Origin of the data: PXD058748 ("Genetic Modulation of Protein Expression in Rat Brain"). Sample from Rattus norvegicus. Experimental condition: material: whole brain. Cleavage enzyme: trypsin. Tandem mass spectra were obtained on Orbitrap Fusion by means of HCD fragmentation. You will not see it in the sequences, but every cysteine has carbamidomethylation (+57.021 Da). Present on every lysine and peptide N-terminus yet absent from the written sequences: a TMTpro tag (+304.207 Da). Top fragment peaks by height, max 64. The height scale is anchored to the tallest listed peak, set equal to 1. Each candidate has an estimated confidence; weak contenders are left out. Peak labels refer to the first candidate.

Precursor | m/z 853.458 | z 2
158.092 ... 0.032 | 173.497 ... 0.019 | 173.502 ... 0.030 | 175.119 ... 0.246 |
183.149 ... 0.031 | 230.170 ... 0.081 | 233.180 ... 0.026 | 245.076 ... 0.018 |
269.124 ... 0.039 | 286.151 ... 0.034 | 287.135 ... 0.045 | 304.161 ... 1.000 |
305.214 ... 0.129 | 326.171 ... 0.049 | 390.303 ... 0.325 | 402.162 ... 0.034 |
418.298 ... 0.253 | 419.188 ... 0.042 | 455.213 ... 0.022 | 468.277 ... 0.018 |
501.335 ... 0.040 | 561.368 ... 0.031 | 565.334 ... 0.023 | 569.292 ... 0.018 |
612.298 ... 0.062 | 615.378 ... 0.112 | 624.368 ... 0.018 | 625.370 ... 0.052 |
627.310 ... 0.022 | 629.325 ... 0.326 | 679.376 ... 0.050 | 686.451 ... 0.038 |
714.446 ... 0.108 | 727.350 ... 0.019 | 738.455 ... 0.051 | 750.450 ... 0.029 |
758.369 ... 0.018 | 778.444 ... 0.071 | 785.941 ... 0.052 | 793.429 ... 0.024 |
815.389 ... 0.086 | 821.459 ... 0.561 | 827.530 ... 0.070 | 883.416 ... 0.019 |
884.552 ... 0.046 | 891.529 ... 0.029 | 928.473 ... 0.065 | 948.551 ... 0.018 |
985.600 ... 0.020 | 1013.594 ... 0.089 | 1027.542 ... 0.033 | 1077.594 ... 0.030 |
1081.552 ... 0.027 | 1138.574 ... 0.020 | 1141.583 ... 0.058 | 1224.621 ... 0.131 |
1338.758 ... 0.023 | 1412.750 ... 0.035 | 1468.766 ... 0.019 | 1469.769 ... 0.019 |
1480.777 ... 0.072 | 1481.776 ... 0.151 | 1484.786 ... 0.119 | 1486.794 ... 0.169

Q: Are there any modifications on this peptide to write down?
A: Yes, it carries oxidation on M2.

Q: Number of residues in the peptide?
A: Residues: 12.

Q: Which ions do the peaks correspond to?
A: {"y1 +R": 175.119, "y2 +E": 304.161, "y3 +D": 419.188, "y5 +PI": 629.325, "y6 +E": 758.369, "y7 +G": 815.389, "y8 +I": 928.473, "y9 +V": 1027.542, "y10 +N": 1141.583, "b1 +I": 418.298, "b2 +M[Oxidation]": 565.334, "b3 +N": 679.376, "b4 +V": 778.444, "b5 +I": 891.529, "b6 +G": 948.551, "b7 +E": 1077.594, "y1-NH3": 158.092, "y2-H2O": 286.151, "y2-NH3": 287.135, "y3-NH3": 402.162, "y5-NH3": 612.298, "y11-CH4SO": 1224.621, "b2-CH4SO": 501.335, "b3-CH4SO": 615.378, "b4-CH4SO": 714.446, "b5-CH4SO": 827.530, "b6-CH4SO": 884.552, "b7-CH4SO": 1013.594, "b10-CH4SO": 1338.758, "a1": 390.303, "a4": 750.450, "parent-CH4SO++": 821.459, "DE internal": 245.076, "PID internal": 326.171, "EPID internal": 455.213, "cleaved tag": 305.214}

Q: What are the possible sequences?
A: IM[Oxidation]NVIGEPIDER (0.99)